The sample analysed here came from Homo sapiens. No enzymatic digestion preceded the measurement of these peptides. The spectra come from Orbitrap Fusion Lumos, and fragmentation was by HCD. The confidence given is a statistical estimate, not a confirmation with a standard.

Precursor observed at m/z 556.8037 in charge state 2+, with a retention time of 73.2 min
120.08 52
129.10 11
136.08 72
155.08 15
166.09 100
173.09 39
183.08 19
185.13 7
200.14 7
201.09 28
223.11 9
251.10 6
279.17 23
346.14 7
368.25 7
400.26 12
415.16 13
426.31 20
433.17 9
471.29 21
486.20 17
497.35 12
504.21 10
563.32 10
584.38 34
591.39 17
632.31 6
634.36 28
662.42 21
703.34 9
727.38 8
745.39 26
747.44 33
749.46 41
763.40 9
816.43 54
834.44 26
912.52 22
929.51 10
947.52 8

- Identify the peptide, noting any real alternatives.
  EAYSAKIALF
Posterior probability: 0.99

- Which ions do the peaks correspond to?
  166.09 = y1, 279.17 = y2, 591.39 = y5, 662.42 = y6, 749.46 = y7, 912.52 = y8, 201.09 = b2, 763.40 = b7, 834.44 = b8, 947.52 = b9, 183.08 = b2-H2O, 346.14 = b3-H2O, 433.17 = b4-H2O, 504.21 = b5-H2O, 632.31 = b6-H2O, 745.39 = b7-H2O, 816.43 = b8-H2O, 929.51 = b9-H2O, 173.09 = a2, 185.13 = int IA, 200.14 = int AK, 223.11 = int YS-CO, 251.10 = int YS, 400.26 = int SAKI, 426.31 = int KIAL, 120.08 = Imm-F, 136.08 = Imm-Y

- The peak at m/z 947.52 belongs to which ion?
  For m/z 947.52, the assignment is b9: the first 9 residues (EAYSAKIAL), charge 1+.

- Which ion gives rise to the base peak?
  The peak at m/z 166.09 comes from y1, that is, the last residue (F), charge 1+.